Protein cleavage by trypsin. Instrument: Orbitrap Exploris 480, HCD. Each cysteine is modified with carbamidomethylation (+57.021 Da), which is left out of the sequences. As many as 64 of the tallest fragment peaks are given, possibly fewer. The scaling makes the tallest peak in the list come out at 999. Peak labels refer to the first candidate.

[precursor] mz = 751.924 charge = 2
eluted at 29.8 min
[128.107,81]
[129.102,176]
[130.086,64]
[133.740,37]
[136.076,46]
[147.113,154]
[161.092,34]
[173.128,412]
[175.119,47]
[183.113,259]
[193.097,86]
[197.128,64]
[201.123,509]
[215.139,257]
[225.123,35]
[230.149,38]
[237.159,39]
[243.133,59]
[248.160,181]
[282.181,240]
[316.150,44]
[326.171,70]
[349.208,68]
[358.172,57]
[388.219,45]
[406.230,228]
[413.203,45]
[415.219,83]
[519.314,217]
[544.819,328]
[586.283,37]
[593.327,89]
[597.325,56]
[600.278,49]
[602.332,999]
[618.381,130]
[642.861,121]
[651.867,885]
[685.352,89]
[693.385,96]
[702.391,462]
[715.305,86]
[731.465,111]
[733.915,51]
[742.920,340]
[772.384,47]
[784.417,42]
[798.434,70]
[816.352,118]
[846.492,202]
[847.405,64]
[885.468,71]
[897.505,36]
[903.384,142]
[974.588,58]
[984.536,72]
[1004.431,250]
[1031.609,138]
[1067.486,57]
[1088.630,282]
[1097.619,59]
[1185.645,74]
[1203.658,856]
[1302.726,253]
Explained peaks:
y1-H2O 129.102
y1-NH3 130.086
y1 147.113
a2 173.128
b2-H2O 183.113
b2 201.123
y2-H2O 230.149
y2 248.160
b3-H2O 282.181
int. TVN(+0.98) 316.150
y3 349.208
int. N(+0.98)GGK 358.172
y4-H2O 388.219
y4 406.230
b4 415.219
y5 519.314
y11++ 544.819
y12-H2O++ 593.327
y12++ 602.332
y6 618.381
y13-H2O++ 642.861
y13++ 651.867
y14-H2O++ 693.385
y14++ 702.391
y7 731.465
precursor-H2O++ 742.920
b8 772.384
y8 846.492
b9 885.468
y9 974.588
b10 984.536
y10 1031.609
y11 1088.630
b11 1097.619
y12-H2O 1185.645
y12 1203.658
y13 1302.726
Plausible peptides:
  VTVN(+0.98)GGKDIVLGTTK - 99%
Mods: deamidation on N4
Order taken from the database: none